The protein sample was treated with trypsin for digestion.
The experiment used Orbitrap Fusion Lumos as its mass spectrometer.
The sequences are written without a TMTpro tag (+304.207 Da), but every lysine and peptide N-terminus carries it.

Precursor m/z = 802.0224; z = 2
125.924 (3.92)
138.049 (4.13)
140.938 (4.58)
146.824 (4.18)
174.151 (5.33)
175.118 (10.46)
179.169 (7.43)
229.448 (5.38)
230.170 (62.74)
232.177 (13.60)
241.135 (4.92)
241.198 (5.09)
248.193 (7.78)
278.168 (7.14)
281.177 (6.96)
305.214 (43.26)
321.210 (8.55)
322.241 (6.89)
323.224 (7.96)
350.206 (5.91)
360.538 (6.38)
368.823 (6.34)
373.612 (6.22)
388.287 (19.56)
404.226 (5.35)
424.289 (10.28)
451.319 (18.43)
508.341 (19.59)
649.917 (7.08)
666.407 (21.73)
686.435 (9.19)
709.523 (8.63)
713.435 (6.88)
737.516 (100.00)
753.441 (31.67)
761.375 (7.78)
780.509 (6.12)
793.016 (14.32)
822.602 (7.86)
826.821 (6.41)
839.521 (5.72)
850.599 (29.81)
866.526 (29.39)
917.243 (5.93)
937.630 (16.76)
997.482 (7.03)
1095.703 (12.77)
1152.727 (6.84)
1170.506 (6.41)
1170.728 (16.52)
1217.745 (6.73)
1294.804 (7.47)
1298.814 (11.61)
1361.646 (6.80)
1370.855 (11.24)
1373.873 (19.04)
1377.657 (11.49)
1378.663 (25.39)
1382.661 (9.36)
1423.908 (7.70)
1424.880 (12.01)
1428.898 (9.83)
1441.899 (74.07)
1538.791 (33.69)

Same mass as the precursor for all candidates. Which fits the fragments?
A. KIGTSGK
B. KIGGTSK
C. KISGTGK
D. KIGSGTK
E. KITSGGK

C = KISGTGK. Counting the matched b and y ions gives 8 for A, 6 for B, 10 for C, 6 for D and 8 for E.

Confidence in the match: highly likely
Interpreted peaks: b1 at 737.516, intact tag at 305.214, y5 at 753.441, b2 at 850.599, y6 at 866.526, y4 at 666.407, y2 at 508.341, y1 at 451.319, b3 at 937.630, p-H2O^2+ at 793.016, b5 at 1095.703, a1 at 709.523, a2 at 822.602, b6 at 1152.727